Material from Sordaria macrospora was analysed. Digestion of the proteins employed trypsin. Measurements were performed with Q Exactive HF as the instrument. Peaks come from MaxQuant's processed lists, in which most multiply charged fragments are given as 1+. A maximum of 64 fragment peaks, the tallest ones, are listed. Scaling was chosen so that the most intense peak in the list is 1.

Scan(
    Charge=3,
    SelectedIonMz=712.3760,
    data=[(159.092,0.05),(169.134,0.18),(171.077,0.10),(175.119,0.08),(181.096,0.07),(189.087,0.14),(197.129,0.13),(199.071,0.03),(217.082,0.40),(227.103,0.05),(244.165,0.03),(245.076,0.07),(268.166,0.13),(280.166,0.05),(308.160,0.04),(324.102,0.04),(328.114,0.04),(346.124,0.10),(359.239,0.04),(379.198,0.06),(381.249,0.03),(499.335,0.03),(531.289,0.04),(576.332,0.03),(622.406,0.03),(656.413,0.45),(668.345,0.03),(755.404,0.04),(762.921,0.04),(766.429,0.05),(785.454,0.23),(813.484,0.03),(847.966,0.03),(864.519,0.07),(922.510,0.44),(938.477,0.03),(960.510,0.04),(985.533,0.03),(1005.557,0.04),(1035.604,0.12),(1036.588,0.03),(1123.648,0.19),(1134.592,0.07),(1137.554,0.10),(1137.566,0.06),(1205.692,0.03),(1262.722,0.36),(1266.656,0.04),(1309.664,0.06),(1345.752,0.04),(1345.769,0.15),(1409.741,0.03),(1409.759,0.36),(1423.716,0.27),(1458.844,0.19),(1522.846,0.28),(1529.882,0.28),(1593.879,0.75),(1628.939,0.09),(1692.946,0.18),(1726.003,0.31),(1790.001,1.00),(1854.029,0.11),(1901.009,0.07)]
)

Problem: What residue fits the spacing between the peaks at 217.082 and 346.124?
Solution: That is a gap of 129.042, so it matches glutamate (E) (residue mass 129.043).

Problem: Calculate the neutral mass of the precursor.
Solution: 2134.106 Da, obtained as 3 × (m/z − 1.00728).

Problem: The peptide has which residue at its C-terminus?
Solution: Arginine (R).

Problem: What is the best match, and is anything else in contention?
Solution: TDEPVALM(+15.99)GGLLHEPTVLAR
Estimated confidence: 99%

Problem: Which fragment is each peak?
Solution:
169.134  int(PV-CO)
175.119  y(1)
189.087  a(2)
197.129  int(PV)
199.071  b(2)-H2O
217.082  b(2)
227.103  int(EP)
245.076  int(DE)
268.166  int(PVA)
328.114  b(3)-H2O
346.124  b(3)
359.239  y(3)
381.249  int(PVAL)
656.413  y(6)
785.454  y(7)
922.510  y(8)
1035.604  y(9)
1205.692  y(11)
1262.722  y(12)
1345.752  y(13)-CH4SO
1409.759  y(13)
1458.844  y(14)-CH4SO
1522.846  y(14)
1529.882  y(15)-CH4SO
1593.879  y(15)
1628.939  y(16)-CH4SO
1692.946  y(16)
1726.003  y(17)-CH4SO
1790.001  y(17)

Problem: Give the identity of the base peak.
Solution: m/z 1790.001: y(17), the last 17 residues (PVALMGGLLHEPTVLAR), charge 1+.

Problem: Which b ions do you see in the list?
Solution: b2 and b3.

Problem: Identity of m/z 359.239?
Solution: At m/z 359.239 the ion is y(3), which denotes the last 3 residues (LAR), charge 1+.

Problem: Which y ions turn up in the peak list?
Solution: y1, y3, y6, y7, y8, y9, y11, y12, y13, y14, y15, y16 and y17.